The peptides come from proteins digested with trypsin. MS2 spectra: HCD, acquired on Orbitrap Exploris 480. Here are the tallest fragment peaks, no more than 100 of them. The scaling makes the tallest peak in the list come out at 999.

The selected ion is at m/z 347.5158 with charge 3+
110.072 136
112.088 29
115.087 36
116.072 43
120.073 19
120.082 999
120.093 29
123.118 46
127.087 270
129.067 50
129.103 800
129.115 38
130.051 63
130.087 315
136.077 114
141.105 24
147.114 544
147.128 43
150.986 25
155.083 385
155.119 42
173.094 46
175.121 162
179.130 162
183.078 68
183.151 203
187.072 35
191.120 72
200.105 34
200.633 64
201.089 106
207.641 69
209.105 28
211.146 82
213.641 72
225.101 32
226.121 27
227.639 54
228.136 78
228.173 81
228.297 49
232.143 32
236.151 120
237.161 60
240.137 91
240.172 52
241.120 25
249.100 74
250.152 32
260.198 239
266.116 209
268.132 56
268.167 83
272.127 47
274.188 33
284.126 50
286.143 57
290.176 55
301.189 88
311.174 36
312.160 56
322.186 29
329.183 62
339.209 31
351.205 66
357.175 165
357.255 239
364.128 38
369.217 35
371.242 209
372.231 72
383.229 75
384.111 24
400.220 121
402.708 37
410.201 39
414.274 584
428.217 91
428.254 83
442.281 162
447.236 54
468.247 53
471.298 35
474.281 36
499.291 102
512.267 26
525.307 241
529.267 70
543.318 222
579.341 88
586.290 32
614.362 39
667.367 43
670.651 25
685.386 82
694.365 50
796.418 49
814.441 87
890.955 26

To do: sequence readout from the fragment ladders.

The uncharged mass of the precursor at m/z 347.5158 (3+) is 1039.526 Da.

y fragments, read from the C-terminus, starting with one water and one proton (19.018):
y1 175.121: +156.103 = R
y2 274.188: +99.067 = V
y3 371.242: +97.054 = P
y4 442.281: +71.039 = A
y5 579.341: +137.060 = H
y6 694.365: +115.024 = D
Last y ion to MH+: 346.17 = unidentified residues

Reading, N- to C-terminus: {346.17}DHAPVR (unresolved stretches are given as masses).

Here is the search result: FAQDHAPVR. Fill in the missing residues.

FAQ weighs 346.164, for the gap of 346.17.
The whole peptide comes to 1039.520 Da, against 1039.526 measured.

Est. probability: 0.99
Annotation:
110.072 → imm. H
112.088 → imm. R-NH3
120.082 → imm. F
129.115 → imm. R
175.121 → y_1
191.120 → a_2
274.188 → y_2
290.176 → y_5++
371.242 → y_3
402.708 → y_7-H2O++
442.281 → y_4
447.236 → y_8++
579.341 → y_5
694.365 → y_6
Apparently also in the isolation window: VKEAAEGPLK/3 at m/z 347.87, with y_1 147.114, b_2 228.173, y_2 260.198, y_3 357.255, y_4 414.274, b_4 428.254, b_5 499.291, y_5 543.318, y_8 814.441